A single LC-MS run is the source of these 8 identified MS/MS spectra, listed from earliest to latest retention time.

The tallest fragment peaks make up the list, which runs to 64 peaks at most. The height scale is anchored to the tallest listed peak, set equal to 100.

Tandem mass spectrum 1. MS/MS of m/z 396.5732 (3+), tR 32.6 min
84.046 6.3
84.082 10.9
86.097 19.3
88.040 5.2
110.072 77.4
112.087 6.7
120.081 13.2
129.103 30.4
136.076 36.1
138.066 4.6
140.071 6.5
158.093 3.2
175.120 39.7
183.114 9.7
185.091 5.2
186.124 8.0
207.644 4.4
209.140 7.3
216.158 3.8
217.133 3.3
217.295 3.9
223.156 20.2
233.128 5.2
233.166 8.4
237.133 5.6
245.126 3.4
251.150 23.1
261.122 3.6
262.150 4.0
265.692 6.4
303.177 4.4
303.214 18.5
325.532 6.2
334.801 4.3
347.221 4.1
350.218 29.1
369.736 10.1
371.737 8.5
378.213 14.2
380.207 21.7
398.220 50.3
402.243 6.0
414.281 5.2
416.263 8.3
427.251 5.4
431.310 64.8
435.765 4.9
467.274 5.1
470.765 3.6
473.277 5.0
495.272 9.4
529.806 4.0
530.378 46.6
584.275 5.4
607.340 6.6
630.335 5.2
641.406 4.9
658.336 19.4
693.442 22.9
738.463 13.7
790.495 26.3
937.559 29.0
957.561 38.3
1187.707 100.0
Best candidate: HLFPYVKKR (very strong, 99%)
Matched intensity: 70%
Cleavages seen: 7 of 8
Protein match: Dedicator of cytokinesis protein 10 (DOCK10, Q96BY6)
Residues: 2007-2015
Identified fragments:
84.046 6.3 ?
84.082 10.9 imm K-NH3
86.097 19.3 imm L/I
88.040 5.2 ?
110.072 77.4 imm H
112.087 6.7 imm R-NH3
120.081 13.2 imm F
129.103 30.4 ?
136.076 36.1 imm Y
138.066 4.6 ?
140.071 6.5 ?
158.093 3.2 y1-NH3
175.120 39.7 y1
183.114 9.7 ?
185.091 5.2 ?
186.124 8.0 ?
207.644 4.4 y3-NH3++
209.140 7.3 ?
216.158 3.8 y3++
217.133 3.3 ?
217.295 3.9 ?
223.156 20.2 a2
233.128 5.2 internal PY-CO
233.166 8.4 ?
237.133 5.6 ?
245.126 3.4 ?
251.150 23.1 b2
261.122 3.6 internal PY
262.150 4.0 ?
265.692 6.4 y4++
303.177 4.4 ?
303.214 18.5 y2
325.532 6.2 ?
334.801 4.3 ?
347.221 4.1 y5++
350.218 29.1 ?
369.736 10.1 ?
371.737 8.5 ?
378.213 14.2 ?
380.207 21.7 b3-H2O
398.220 50.3 b3
402.243 6.0 ?
414.281 5.2 y3-NH3
416.263 8.3 ?
427.251 5.4 ?
431.310 64.8 y3
435.765 4.9 ?
467.274 5.1 a4
470.765 3.6 ?
473.277 5.0 ?
495.272 9.4 b4
529.806 4.0 ?
530.378 46.6 y4
584.275 5.4 ?
607.340 6.6 ?
630.335 5.2 ?
641.406 4.9 ?
658.336 19.4 b5
693.442 22.9 y5
738.463 13.7 ?
790.495 26.3 y6
937.559 29.0 y7
957.561 38.3 ?
1187.707 100.0 parent

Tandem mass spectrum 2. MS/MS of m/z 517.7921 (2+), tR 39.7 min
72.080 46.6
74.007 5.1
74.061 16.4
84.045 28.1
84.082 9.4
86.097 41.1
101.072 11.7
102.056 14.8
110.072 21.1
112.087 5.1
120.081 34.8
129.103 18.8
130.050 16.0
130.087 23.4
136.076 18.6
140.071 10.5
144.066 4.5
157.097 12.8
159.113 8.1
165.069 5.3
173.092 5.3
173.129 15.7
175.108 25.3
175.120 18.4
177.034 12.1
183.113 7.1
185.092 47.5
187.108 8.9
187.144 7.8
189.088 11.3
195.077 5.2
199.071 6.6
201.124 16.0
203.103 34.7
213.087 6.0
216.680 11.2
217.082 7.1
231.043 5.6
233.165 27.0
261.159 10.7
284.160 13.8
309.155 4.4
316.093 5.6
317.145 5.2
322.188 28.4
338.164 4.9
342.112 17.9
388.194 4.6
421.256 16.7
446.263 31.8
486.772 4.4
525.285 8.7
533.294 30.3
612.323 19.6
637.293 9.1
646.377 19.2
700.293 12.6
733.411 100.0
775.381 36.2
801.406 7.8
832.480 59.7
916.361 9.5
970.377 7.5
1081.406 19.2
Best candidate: TTVSISPTTK (very strong, 99%)
Matched intensity: 51%
Cleavages seen: 5 of 9
Protein match: E3 ubiquitin-protein ligase HUWE1 (HUWE1, Q7Z6Z7)
Residues: 3542-3551
Identified fragments:
72.080 46.6 imm V
74.007 5.1 ?
74.061 16.4 a1
84.045 28.1 ?
84.082 9.4 imm K-NH3
86.097 41.1 imm L/I
101.072 11.7 ?
102.056 14.8 ?
110.072 21.1 ?
112.087 5.1 ?
120.081 34.8 ?
129.103 18.8 y1-H2O
130.050 16.0 ?
130.087 23.4 y1-NH3
136.076 18.6 ?
140.071 10.5 ?
144.066 4.5 ?
157.097 12.8 ?
159.113 8.1 internal VS-CO
165.069 5.3 ?
173.092 5.3 ?
173.129 15.7 internal TV-CO
175.108 25.3 a2
175.120 18.4 ?
177.034 12.1 ?
183.113 7.1 internal TV-H2O
185.092 47.5 b2-H2O
187.108 8.9 internal VS
187.144 7.8 ?
189.088 11.3 ?
195.077 5.2 ?
199.071 6.6 ?
201.124 16.0 internal TV
203.103 34.7 b2
213.087 6.0 ?
216.680 11.2 ?
217.082 7.1 ?
231.043 5.6 ?
233.165 27.0 ?
261.159 10.7 ?
284.160 13.8 b3-H2O
309.155 4.4 ?
316.093 5.6 ?
317.145 5.2 ?
322.188 28.4 ?
338.164 4.9 ?
342.112 17.9 ?
388.194 4.6 ?
421.256 16.7 ?
446.263 31.8 y4
486.772 4.4 ?
525.285 8.7 ?
533.294 30.3 y5
612.323 19.6 ?
637.293 9.1 ?
646.377 19.2 y6
700.293 12.6 ?
733.411 100.0 y7
775.381 36.2 ?
801.406 7.8 ?
832.480 59.7 y8
916.361 9.5 ?
970.377 7.5 ?
1081.406 19.2 ?

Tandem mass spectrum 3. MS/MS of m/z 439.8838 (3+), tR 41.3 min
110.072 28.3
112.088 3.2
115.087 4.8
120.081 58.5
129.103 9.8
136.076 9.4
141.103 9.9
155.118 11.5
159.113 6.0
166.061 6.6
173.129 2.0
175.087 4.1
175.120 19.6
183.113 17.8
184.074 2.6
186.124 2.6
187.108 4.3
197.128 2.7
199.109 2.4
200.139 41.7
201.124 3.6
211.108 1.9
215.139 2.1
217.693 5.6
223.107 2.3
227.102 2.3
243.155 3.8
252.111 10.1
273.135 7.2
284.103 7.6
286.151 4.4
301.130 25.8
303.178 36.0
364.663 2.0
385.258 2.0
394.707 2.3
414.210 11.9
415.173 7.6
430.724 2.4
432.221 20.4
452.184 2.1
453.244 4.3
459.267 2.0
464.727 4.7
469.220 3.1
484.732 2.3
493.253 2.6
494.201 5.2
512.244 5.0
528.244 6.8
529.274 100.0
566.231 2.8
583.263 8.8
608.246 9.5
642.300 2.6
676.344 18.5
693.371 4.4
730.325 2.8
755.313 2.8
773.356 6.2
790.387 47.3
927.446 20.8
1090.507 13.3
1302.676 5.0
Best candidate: NIYHNFPEQR (very strong, 99%)
Matched intensity: 73%
Cleavages seen: 8 of 9
Protein match: RNA helicase aquarius (AQR, O60306)
Residues: 839-848
Identified fragments:
110.072 28.3 imm H
112.088 3.2 imm R-NH3
115.087 4.8 ?
120.081 58.5 imm F
129.103 9.8 ?
136.076 9.4 imm Y
141.103 9.9 ?
155.118 11.5 ?
159.113 6.0 ?
166.061 6.6 ?
173.129 2.0 ?
175.087 4.1 ?
175.120 19.6 y1
183.113 17.8 ?
184.074 2.6 ?
186.124 2.6 ?
187.108 4.3 ?
197.128 2.7 ?
199.109 2.4 internal PE-CO
200.139 41.7 a2
201.124 3.6 ?
211.108 1.9 b2-NH3
215.139 2.1 ?
217.693 5.6 ?
223.107 2.3 ?
227.102 2.3 internal PE
243.155 3.8 ?
252.111 10.1 internal HN
273.135 7.2 internal YH-CO
284.103 7.6 ?
286.151 4.4 y2-NH3
301.130 25.8 internal YH
303.178 36.0 y2
364.663 2.0 ?
385.258 2.0 ?
394.707 2.3 ?
414.210 11.9 y3-H2O
415.173 7.6 internal YHN
430.724 2.4 ?
432.221 20.4 y3
452.184 2.1 ?
453.244 4.3 ?
459.267 2.0 ?
464.727 4.7 ?
469.220 3.1 ?
484.732 2.3 ?
493.253 2.6 ?
494.201 5.2 ?
512.244 5.0 y4-NH3
528.244 6.8 ?
529.274 100.0 y4
566.231 2.8 ?
583.263 8.8 ?
608.246 9.5 ?
642.300 2.6 b5
676.344 18.5 y5
693.371 4.4 ?
730.325 2.8 ?
755.313 2.8 ?
773.356 6.2 y6-NH3
790.387 47.3 y6
927.446 20.8 y7
1090.507 13.3 y8
1302.676 5.0 ?

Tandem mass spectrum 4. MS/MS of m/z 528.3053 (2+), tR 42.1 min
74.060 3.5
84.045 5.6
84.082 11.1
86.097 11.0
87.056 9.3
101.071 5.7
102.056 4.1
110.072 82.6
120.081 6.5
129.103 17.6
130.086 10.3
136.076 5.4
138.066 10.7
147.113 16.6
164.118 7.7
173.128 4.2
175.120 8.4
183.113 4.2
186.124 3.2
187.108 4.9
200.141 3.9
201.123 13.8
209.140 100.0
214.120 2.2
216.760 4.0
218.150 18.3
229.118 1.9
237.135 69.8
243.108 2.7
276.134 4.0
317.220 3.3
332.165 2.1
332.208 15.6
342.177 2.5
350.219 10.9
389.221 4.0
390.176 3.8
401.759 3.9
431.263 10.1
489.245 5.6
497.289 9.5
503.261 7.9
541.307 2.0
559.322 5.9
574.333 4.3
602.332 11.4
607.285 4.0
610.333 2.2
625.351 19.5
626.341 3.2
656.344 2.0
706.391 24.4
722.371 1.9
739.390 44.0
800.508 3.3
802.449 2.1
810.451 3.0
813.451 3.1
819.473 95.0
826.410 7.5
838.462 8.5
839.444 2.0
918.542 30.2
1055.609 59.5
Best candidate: HVIFQNVAK (very strong, 99%)
Matched intensity: 87%
Cleavages seen: 8 of 8
Protein match: Tax1-binding protein 1 (TAX1BP1, Q86VP1)
Residues: 16-24
Identified fragments:
74.060 3.5 ?
84.045 5.6 imm Q-NH3
84.082 11.1 imm K-NH3
86.097 11.0 imm L/I
87.056 9.3 imm N
101.071 5.7 imm Q
102.056 4.1 ?
110.072 82.6 imm H
120.081 6.5 imm F
129.103 17.6 y1-H2O
130.086 10.3 y1-NH3
136.076 5.4 ?
138.066 10.7 ?
147.113 16.6 y1
164.118 7.7 ?
173.128 4.2 ?
175.120 8.4 ?
183.113 4.2 ?
186.124 3.2 internal NV-CO
187.108 4.9 ?
200.141 3.9 y2-H2O
201.123 13.8 y2-NH3
209.140 100.0 a2
214.120 2.2 internal NV
216.760 4.0 ?
218.150 18.3 y2
229.118 1.9 ?
237.135 69.8 b2
243.108 2.7 internal QN
276.134 4.0 internal FQ
317.220 3.3 y3
332.165 2.1 ?
332.208 15.6 b3-H2O
342.177 2.5 internal QNV
350.219 10.9 b3
389.221 4.0 internal IFQ
390.176 3.8 internal FQN
401.759 3.9 ?
431.263 10.1 y4
489.245 5.6 internal FQNV
497.289 9.5 b4
503.261 7.9 internal IFQN
541.307 2.0 ?
559.322 5.9 y5
574.333 4.3 ?
602.332 11.4 ?
607.285 4.0 ?
610.333 2.2 ?
625.351 19.5 b5
626.341 3.2 ?
656.344 2.0 ?
706.391 24.4 y6
722.371 1.9 b6-NH3
739.390 44.0 b6
800.508 3.3 ?
802.449 2.1 y7-NH3
810.451 3.0 ?
813.451 3.1 ?
819.473 95.0 y7
826.410 7.5 ?
838.462 8.5 b7
839.444 2.0 ?
918.542 30.2 y8
1055.609 59.5 parent

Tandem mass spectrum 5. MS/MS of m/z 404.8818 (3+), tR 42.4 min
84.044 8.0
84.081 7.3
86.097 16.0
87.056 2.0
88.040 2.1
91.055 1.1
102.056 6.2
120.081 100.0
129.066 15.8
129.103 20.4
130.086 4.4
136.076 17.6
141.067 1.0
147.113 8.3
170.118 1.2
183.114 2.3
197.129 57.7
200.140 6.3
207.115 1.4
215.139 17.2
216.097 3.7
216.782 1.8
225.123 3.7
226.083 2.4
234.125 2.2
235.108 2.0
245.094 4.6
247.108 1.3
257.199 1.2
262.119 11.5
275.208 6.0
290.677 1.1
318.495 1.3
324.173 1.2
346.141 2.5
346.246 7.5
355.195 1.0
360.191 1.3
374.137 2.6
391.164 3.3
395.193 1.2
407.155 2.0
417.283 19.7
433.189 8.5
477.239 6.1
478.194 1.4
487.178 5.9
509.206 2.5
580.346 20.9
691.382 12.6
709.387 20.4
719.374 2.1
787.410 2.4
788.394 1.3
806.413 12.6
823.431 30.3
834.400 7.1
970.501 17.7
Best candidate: EIFNEYAAKK (very strong, 99%)
Matched intensity: 75%
Cleavages seen: 8 of 9
Protein match: RNA-splicing ligase RtcB homolog (RTCB, Q9Y3I0)
Residues: 236-245
Identified fragments:
84.044 8.0 imm E-H2O
84.081 7.3 imm K-NH3
86.097 16.0 imm L/I
87.056 2.0 imm N
88.040 2.1 ?
91.055 1.1 ?
102.056 6.2 a1
120.081 100.0 imm F
129.066 15.8 ?
129.103 20.4 y1-H2O
130.086 4.4 y1-NH3
136.076 17.6 imm Y
141.067 1.0 ?
147.113 8.3 y1
170.118 1.2 ?
183.114 2.3 ?
197.129 57.7 ?
200.140 6.3 internal AK
207.115 1.4 internal YA-CO
215.139 17.2 a2
216.097 3.7 ?
216.782 1.8 ?
225.123 3.7 b2-H2O
226.083 2.4 ?
234.125 2.2 internal FN-CO
235.108 2.0 internal YA
245.094 4.6 ?
247.108 1.3 ?
257.199 1.2 y2-H2O
262.119 11.5 internal FN
275.208 6.0 y2
290.677 1.1 y5++
318.495 1.3 ?
324.173 1.2 y8+++
346.141 2.5 ?
346.246 7.5 y3
355.195 1.0 y6++
360.191 1.3 ?
374.137 2.6 ?
391.164 3.3 internal FNE
395.193 1.2 ?
407.155 2.0 internal NEY
417.283 19.7 y4
433.189 8.5 ?
477.239 6.1 y8-NH3++
478.194 1.4 internal NEYA
487.178 5.9 ?
509.206 2.5 ?
580.346 20.9 y5
691.382 12.6 y6-H2O
709.387 20.4 y6
719.374 2.1 ?
787.410 2.4 ?
788.394 1.3 ?
806.413 12.6 y7-NH3
823.431 30.3 y7
834.400 7.1 ?
970.501 17.7 y8

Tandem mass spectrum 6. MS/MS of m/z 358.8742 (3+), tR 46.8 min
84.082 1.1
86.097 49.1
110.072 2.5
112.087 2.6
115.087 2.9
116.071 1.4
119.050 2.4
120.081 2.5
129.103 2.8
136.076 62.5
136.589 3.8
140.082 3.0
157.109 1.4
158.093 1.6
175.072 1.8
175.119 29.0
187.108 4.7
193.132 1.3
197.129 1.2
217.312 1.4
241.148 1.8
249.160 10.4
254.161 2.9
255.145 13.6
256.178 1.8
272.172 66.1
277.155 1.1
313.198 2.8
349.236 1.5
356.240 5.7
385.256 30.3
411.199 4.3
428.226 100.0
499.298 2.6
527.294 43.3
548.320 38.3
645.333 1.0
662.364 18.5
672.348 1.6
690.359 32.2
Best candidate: RVGDVYIPR (very strong, 99%)
Matched intensity: 93%
Cleavages seen: 7 of 8
Identified fragments:
84.082 1.1 ?
86.097 49.1 imm L/I
110.072 2.5 ?
112.087 2.6 imm R-NH3
115.087 2.9 ?
116.071 1.4 ?
119.050 2.4 ?
120.081 2.5 ?
129.103 2.8 ?
136.076 62.5 imm Y
136.589 3.8 y2++
140.082 3.0 ?
157.109 1.4 y1-H2O
158.093 1.6 y1-NH3
175.072 1.8 ?
175.119 29.0 y1
187.108 4.7 ?
193.132 1.3 y3++
197.129 1.2 ?
217.312 1.4 ?
241.148 1.8 ?
249.160 10.4 internal YI-CO
254.161 2.9 y2-H2O
255.145 13.6 y2-NH3
256.178 1.8 b2
272.172 66.1 y2
277.155 1.1 internal YI
313.198 2.8 b3
349.236 1.5 ?
356.240 5.7 ?
385.256 30.3 y3
411.199 4.3 b4-NH3
428.226 100.0 b4
499.298 2.6 a5
527.294 43.3 b5
548.320 38.3 y4
645.333 1.0 ?
662.364 18.5 a6
672.348 1.6 b6-H2O
690.359 32.2 b6

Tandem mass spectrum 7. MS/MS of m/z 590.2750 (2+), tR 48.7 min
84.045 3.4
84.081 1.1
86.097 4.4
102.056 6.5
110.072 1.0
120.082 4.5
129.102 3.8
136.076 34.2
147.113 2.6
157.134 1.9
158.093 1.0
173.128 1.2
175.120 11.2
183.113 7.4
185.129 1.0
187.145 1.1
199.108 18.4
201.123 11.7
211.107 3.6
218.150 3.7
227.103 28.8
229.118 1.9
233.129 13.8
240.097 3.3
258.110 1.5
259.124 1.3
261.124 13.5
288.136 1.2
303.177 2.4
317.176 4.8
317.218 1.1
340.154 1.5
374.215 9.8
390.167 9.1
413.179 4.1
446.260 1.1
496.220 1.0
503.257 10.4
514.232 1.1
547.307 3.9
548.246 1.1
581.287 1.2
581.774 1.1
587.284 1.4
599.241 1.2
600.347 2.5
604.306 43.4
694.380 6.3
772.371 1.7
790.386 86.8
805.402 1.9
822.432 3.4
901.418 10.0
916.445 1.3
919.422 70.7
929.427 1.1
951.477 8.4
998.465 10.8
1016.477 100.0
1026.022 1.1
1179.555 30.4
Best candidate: YPEWTEAQR (very strong, 99%)
Matched intensity: 78%
Cleavages seen: 8 of 8
Protein match: Melanocyte protein PMEL (PMEL, P40967)
Residues: 49-57
Identified fragments:
84.045 3.4 imm E-H2O
84.081 1.1 ?
86.097 4.4 ?
102.056 6.5 imm E
110.072 1.0 ?
120.082 4.5 ?
129.102 3.8 ?
136.076 34.2 imm Y
147.113 2.6 ?
157.134 1.9 ?
158.093 1.0 y1-NH3
173.128 1.2 ?
175.120 11.2 y1
183.113 7.4 ?
185.129 1.0 ?
187.145 1.1 ?
199.108 18.4 internal PE-CO
201.123 11.7 ?
211.107 3.6 ?
218.150 3.7 ?
227.103 28.8 internal PE
229.118 1.9 ?
233.129 13.8 a2
240.097 3.3 ?
258.110 1.5 ?
259.124 1.3 ?
261.124 13.5 b2
288.136 1.2 internal WT
303.177 2.4 y2
317.176 4.8 ?
317.218 1.1 ?
340.154 1.5 ?
374.215 9.8 y3
390.167 9.1 b3
413.179 4.1 ?
446.260 1.1 ?
496.220 1.0 ?
503.257 10.4 y4
514.232 1.1 internal PEWT
547.307 3.9 ?
548.246 1.1 ?
581.287 1.2 ?
581.774 1.1 ?
587.284 1.4 y5-NH3
599.241 1.2 ?
600.347 2.5 ?
604.306 43.4 y5
694.380 6.3 ?
772.371 1.7 y6-H2O
790.386 86.8 y6
805.402 1.9 ?
822.432 3.4 ?
901.418 10.0 y7-H2O
916.445 1.3 ?
919.422 70.7 y7
929.427 1.1 ?
951.477 8.4 ?
998.465 10.8 y8-H2O
1016.477 100.0 y8
1026.022 1.1 ?
1179.555 30.4 ?

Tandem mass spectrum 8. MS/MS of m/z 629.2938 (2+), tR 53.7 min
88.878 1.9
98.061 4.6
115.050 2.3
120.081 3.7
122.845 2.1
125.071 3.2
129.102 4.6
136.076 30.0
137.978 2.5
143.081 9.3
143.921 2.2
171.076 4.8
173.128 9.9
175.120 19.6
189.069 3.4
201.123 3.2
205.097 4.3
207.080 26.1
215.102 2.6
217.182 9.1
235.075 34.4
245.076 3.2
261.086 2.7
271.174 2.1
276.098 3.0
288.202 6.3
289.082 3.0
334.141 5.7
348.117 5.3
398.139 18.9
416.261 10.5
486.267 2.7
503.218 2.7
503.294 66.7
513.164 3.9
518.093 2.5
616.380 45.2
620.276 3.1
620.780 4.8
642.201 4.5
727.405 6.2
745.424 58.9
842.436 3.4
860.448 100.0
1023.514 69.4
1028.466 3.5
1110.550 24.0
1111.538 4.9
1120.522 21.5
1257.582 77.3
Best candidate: M[+15.9949]SYDEISQLR (very strong, 99%)
Matched intensity: 86%
Cleavages seen: 9 of 9
Protein match: F-box only protein 28 (FBXO28, Q9NVF7)
Residues: 79-88
Identified fragments:
88.878 1.9 ?
98.061 4.6 ?
115.050 2.3 ?
120.081 3.7 ?
122.845 2.1 ?
125.071 3.2 ?
129.102 4.6 ?
136.076 30.0 imm Y
137.978 2.5 ?
143.081 9.3 ?
143.921 2.2 ?
171.076 4.8 b2-CH4SO
173.128 9.9 internal IS-CO
175.120 19.6 y1
189.069 3.4 ?
201.123 3.2 internal IS
205.097 4.3 ?
207.080 26.1 a2
215.102 2.6 ?
217.182 9.1 ?
235.075 34.4 b2
245.076 3.2 internal DE
261.086 2.7 ?
271.174 2.1 y2-NH3
276.098 3.0 ?
288.202 6.3 y2
289.082 3.0 ?
334.141 5.7 b3-CH4SO
348.117 5.3 ?
398.139 18.9 b3
416.261 10.5 y3
486.267 2.7 y4-NH3
503.218 2.7 ?
503.294 66.7 y4
513.164 3.9 b4
518.093 2.5 ?
616.380 45.2 y5
620.276 3.1 ?
620.780 4.8 parent-NH3++
642.201 4.5 b5
727.405 6.2 y6-H2O
745.424 58.9 y6
842.436 3.4 y7-H2O
860.448 100.0 y7
1023.514 69.4 y8
1028.466 3.5 ?
1110.550 24.0 y9
1111.538 4.9 ?
1120.522 21.5 ?
1257.582 77.3 parent

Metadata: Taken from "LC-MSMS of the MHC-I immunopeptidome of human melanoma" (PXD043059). Source organism: Homo sapiens. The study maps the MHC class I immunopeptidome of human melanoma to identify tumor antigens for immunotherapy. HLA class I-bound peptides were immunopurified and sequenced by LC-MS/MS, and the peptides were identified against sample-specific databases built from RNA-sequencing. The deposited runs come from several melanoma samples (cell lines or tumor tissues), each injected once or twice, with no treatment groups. Protease: none. The measurements were made on orbitrap.